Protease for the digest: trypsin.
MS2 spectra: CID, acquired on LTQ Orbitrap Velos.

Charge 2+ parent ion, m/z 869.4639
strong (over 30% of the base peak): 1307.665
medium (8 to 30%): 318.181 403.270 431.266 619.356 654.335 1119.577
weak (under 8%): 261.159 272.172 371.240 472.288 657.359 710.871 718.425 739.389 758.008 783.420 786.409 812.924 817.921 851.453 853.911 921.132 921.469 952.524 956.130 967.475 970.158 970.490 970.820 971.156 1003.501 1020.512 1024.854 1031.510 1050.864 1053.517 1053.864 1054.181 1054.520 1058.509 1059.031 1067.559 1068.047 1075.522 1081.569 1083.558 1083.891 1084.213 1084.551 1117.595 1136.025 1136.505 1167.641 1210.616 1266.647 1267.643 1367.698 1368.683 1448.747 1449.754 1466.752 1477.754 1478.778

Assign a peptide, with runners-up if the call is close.
LFGLPEESFVFTVPR 99%

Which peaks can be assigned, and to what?
1307.665 y11, 654.335 y11²⁺, 403.270 a4, 619.356 y5, 318.181 b3, 431.266 b4, 1119.577 b10, 472.288 y4, 952.524 y8, 1466.752 b13, 272.172 y2, 718.425 y6, 371.240 y3, 739.389 y13²⁺, 786.409 b7, 1449.754 b13-H2O iso1, 1367.698 b12, 1448.747 b13-H2O, 1081.569 y9, 1020.512 b9, 1267.643 b11 iso1, 1266.647 b11, 812.924 y14²⁺, 710.871 y12²⁺, 657.359 b6, 1210.616 y10, 261.159 b2

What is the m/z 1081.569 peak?
m/z 1081.569 is y9: the last 9 residues (ESFVFTVPR), charge 1+.

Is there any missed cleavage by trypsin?
Zero.

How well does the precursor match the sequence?
The theoretical value, m/z 869.4642, yields a relative error of -0.3 ppm.